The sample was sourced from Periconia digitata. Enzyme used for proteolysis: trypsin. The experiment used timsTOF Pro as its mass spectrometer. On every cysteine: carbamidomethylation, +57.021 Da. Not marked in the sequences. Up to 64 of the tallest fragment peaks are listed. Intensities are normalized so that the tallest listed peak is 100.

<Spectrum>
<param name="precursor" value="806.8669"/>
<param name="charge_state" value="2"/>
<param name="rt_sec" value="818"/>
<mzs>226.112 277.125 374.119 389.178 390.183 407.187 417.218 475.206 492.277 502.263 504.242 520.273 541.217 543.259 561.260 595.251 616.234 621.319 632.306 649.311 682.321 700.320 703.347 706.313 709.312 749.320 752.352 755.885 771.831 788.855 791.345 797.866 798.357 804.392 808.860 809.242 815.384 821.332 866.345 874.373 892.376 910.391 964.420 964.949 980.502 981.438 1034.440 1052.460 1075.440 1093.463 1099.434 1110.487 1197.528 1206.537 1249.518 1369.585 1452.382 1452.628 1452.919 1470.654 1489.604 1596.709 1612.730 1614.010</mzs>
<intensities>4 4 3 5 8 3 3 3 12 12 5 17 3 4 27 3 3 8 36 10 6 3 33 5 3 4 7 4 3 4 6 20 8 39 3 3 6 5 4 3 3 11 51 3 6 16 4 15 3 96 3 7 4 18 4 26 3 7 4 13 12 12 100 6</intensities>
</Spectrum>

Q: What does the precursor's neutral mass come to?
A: 1611.719 Da; that is (m/z − 1.00728) times 2.

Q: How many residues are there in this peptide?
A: 15 residues.

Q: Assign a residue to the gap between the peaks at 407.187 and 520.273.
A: Gap 113.086: leucine or isoleucine (L/I), residue mass 113.084.

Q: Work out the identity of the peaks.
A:
y3	417.218
y6	632.306
y7	703.347
y8	804.392
y9	964.420
y10	1093.463
y11	1206.537
y13	1470.654
b4	407.187
b5	520.273
b6	649.311
b8	910.391
b9	981.438
b10	1052.460
y5-H2O	543.259
y10-H2O	1075.440
y13-H2O	1452.628
b4-H2O	389.178
b5-H2O	502.263
b8-H2O	892.376
a5	492.277
a6	621.319
parent-H2O 2+	797.866
parent-NH3 2+	798.357
parent	1612.730

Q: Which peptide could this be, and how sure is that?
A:
1. AATYIECTAAGSNQR (almost certain)